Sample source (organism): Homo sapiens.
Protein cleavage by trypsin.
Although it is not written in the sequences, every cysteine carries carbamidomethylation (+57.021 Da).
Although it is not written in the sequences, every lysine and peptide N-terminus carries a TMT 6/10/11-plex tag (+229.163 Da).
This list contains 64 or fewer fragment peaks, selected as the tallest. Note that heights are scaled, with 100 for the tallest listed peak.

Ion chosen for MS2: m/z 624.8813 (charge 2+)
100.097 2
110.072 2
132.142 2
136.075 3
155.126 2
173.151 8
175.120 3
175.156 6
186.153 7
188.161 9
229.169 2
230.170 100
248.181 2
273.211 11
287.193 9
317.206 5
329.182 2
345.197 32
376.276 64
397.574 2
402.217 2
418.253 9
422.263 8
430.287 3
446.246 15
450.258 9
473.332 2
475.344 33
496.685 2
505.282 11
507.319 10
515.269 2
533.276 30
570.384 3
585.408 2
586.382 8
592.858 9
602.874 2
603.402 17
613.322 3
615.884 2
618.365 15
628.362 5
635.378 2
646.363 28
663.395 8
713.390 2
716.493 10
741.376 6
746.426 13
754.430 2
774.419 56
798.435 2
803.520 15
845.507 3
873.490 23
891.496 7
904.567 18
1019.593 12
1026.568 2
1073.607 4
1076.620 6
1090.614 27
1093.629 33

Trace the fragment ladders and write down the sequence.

Neutral precursor mass: 1247.748 Da, from m/z 624.8813 at charge 2+.

y-ion series, C-terminus onward, starting at 19.018 (water plus a proton):
y1 376.276: +357.258 = K(+229.16)
y2 475.344: +99.068 = V
y3 603.402: +128.058 = Q
y4 716.493: +113.091 = L/I
y5 803.520: +87.027 = S
y6 904.567: +101.047 = T
Difference between MH+ and the last y ion: 344.19 = D with the terminal +229.16

b ladder from the N-terminus, baseline proton = 1.007:
b1 345.197: +344.190 = D with the terminal +229.16
b2 446.246: +101.049 = T
b3 533.276: +87.030 = S
b4 646.363: +113.087 = L/I
b5 774.419: +128.056 = Q
b6 873.490: +99.071 = V
Step from the final b ion to the whole peptide (MH+ - H2O): 357.25 = K(+229.16)

The match is DTSLQVK (calculated mass 1247.749 Da). Telling L from I takes more than these masses.

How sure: confident
Assignments: 376.276 y1, 475.344 y2, 603.402 y3, 716.493 y4, 803.520 y5, 904.567 y6, 345.197 b1, 446.246 b2, 533.276 b3, 646.363 b4, 774.419 b5, 873.490 b6, 586.382 y3-NH3, 515.269 b3-H2O, 317.206 a1, 418.253 a2, 505.282 a3, 618.365 a4, 746.426 a5, 329.182 int SLQ, 230.170 intact tag